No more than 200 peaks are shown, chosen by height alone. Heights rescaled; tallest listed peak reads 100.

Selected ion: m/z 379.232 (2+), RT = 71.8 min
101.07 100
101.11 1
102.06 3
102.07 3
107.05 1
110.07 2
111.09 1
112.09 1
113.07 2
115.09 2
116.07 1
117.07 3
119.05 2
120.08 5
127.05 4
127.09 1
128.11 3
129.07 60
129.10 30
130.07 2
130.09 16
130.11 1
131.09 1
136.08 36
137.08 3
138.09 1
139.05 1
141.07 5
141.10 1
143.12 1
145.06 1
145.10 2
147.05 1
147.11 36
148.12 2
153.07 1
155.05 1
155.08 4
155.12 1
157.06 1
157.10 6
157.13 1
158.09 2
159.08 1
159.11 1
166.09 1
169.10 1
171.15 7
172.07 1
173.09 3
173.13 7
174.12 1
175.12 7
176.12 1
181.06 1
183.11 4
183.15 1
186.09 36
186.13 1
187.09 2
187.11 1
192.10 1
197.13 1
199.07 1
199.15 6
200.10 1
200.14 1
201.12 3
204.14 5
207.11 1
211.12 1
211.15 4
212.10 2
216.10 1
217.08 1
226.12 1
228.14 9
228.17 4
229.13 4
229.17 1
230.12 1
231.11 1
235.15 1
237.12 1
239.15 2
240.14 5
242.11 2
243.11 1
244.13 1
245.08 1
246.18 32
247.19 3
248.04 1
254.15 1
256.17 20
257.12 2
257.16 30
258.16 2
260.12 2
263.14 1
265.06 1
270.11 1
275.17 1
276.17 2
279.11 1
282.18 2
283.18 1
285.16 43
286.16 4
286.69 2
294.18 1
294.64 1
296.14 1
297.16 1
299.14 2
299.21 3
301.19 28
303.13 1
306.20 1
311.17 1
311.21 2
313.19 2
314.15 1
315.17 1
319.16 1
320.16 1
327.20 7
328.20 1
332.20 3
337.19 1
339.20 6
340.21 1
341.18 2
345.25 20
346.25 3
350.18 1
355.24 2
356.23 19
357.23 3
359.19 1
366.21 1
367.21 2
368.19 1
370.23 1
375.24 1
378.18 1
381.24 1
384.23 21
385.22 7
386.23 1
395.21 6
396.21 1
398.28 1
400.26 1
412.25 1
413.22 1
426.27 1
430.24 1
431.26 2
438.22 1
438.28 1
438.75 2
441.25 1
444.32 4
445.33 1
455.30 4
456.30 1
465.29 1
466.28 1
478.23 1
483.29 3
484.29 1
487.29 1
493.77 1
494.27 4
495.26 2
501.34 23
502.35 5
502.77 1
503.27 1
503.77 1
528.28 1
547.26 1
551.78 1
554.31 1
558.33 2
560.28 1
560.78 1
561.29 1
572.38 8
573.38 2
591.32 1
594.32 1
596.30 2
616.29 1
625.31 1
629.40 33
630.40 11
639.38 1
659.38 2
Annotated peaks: 147.11 (y1), 246.18 (y2), 345.25 (y3), 444.32 (y4), 501.34 (y5), 572.38 (y6), 286.69 (y6(2+)), 629.40 (y7), 129.07 (b2), 186.09 (b3), 257.12 (b4), 314.15 (b5), 413.22 (b6), 129.10 (y1-H2O), 130.09 (y1-NH3), 228.17 (y2-H2O), 296.14 (b5-H2O), 395.21 (b6-H2O), 494.27 (b7-H2O), 101.07 (a2), 158.09 (a3), 229.13 (a4), 370.23 (p-H2O(2+)), 157.10 (internal GV), 171.15 (internal VV-CO), 199.15 (internal VV), 200.10 (internal AGA), 228.14 (internal AGV), 256.17 (internal GVV), 285.16 (internal GAGV), 327.20 (internal AGVV), 355.24 (internal GVVV), 101.11 (Imm-K), 102.07 (a2 isotope), 130.07 (b2 isotope), 130.11 (y1-H2O isotope), 131.09 (y1-NH3 isotope), 148.12 (y1 isotope), 187.09 (b3 isotope), 247.19 (y2 isotope), 286.16 (internal GAGV isotope), 346.25 (y3 isotope), 396.21 (b6-H2O isotope), 445.33 (y4 isotope), 502.35 (y5 isotope), 573.38 (y6 isotope), 630.40 (y7 isotope)
Possible identities:
* GAGAGVVVK: 0.99
Modifications: none; Share of listed intensity explained: 62%; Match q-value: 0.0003; Neutral mass: 756.449 Da

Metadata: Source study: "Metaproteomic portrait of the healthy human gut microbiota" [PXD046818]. Recorded for this sample: organism: human gut metagenome; material: feces; clinical group: healthy. Proteins were cut into peptides with trypsin. The measurements used orbitrap as the mass spectrometer and HCD for fragmentation.